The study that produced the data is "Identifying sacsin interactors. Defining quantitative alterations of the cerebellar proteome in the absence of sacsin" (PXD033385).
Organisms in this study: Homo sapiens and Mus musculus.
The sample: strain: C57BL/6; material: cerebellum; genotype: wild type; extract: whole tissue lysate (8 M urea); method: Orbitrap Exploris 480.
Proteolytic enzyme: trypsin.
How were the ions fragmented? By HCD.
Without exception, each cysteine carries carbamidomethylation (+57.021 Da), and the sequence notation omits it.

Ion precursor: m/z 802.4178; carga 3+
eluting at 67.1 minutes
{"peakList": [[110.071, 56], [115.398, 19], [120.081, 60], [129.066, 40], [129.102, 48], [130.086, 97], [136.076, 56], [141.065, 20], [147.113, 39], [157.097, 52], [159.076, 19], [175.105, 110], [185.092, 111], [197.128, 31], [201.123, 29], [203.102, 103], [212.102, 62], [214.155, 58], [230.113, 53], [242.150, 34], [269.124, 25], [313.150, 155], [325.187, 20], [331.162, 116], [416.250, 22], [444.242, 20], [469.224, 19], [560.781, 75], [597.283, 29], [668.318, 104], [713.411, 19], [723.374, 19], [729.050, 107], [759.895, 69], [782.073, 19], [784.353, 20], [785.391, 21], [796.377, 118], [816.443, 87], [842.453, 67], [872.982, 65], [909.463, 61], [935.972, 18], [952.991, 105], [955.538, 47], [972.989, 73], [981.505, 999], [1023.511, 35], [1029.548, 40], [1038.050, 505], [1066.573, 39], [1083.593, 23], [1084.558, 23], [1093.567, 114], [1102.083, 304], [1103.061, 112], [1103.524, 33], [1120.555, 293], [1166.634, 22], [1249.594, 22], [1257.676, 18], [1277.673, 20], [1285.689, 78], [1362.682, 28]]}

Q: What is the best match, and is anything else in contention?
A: {"TTQIGCLLRLEPNLQAQMYR": "high, 99%"}

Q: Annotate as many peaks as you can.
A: 469.224: y3 | 597.283: y4 | 668.318: y5 | 796.377: y6 | 909.463: y7 | 1023.511: y8 | 1120.555: y9 | 560.781: y9(2+) | 1249.594: y10 | 1362.682: y11 | 759.895: y12(2+) | 816.443: y13(2+) | 872.982: y14(2+) | 952.991: y15(2+) | 981.505: y16(2+) | 1038.050: y17(2+) | 1102.083: y18(2+) | 203.102: b2 | 331.162: b3 | 444.242: b4 | 1285.689: b11 | 1103.524: y9-17 | 972.989: y16-17(2+) | 1029.548: y17-17(2+) | 1093.567: y18-17(2+) | 185.092: b2-18 | 313.150: b3-18 | 175.105: a2 | 416.250: a4 | 212.102: int. PN | 214.155: int. QI-28 | 230.113: int. TQ | 242.150: int. QI | 325.187: int. PNL | 136.076: imm. Y

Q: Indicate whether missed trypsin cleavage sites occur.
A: Total missed: 1 (after R9).

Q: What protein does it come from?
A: AP-2 complex subunit alpha-2 (AP2A2, O94973, Homo sapiens), residues 898 to 917 (shared; other genes: 1).

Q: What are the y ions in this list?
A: y3, y4, y5, y6, y7, y8, y9, y10, y11, y12, y13, y14, y15, y16, y17 and y18.